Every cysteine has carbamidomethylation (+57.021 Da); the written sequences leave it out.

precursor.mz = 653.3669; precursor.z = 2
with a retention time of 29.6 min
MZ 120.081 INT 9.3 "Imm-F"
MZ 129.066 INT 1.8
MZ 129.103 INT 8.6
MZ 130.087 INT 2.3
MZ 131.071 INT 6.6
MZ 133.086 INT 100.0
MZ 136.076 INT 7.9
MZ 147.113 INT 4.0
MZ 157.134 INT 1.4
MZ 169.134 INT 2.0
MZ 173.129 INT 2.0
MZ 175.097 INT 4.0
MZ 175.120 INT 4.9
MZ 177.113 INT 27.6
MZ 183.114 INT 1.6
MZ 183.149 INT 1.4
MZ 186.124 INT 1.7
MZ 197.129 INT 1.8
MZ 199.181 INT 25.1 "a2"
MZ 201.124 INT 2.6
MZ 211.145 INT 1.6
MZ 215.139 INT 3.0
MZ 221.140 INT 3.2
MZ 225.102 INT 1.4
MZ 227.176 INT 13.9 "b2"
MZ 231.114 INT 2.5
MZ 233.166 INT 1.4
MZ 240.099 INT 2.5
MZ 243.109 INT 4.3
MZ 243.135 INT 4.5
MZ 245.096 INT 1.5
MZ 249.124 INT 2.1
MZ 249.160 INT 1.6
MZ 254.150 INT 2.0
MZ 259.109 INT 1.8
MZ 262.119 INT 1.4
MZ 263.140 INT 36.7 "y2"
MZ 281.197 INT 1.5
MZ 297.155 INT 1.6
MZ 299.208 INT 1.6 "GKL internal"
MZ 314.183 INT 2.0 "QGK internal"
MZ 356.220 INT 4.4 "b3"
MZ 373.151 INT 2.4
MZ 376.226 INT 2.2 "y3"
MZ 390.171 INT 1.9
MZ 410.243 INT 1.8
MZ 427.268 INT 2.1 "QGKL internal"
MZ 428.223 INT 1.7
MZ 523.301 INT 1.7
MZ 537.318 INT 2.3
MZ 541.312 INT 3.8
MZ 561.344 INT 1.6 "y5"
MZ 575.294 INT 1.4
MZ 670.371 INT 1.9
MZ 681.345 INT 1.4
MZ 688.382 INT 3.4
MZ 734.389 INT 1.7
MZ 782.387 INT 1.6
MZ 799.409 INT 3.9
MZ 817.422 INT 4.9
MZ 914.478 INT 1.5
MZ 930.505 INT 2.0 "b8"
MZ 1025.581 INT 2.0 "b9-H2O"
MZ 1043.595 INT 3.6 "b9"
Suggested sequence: LLEFNQGKLPF
Assignment confidence: 98%
Not ruled out: none in contention
Elemental formula: C63H96N14O16
Monoisotopic mass: 1304.7129 Da
Precursor mass error: +4.9 ppm
Explained intensity: 29%
Cleavages seen: 5 of 10
Source protein: Glycine--tRNA ligase (GARS1, P41250)
Location: 311-321
Specificity: one end was not made by the enzyme
Order taken from the database: F4-Q6, G7-K8, P10-F11

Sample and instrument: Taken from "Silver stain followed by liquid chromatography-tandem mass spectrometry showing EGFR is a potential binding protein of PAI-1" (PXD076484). This sample is of Homo sapiens origin. The study sought proteins binding plasminogen activator inhibitor-1 (PAI-1, SERPINE1) in human pancreatic ductal adenocarcinoma cells. Flag-tagged PAI-1 was immunoprecipitated from Panc-1 cells, separated by gel with silver staining, and analysed by LC-MS/MS; EGFR emerged as a candidate binding partner. The digestion used trypsin. Fragmentation: HCD; instrument: Q Exactive Plus.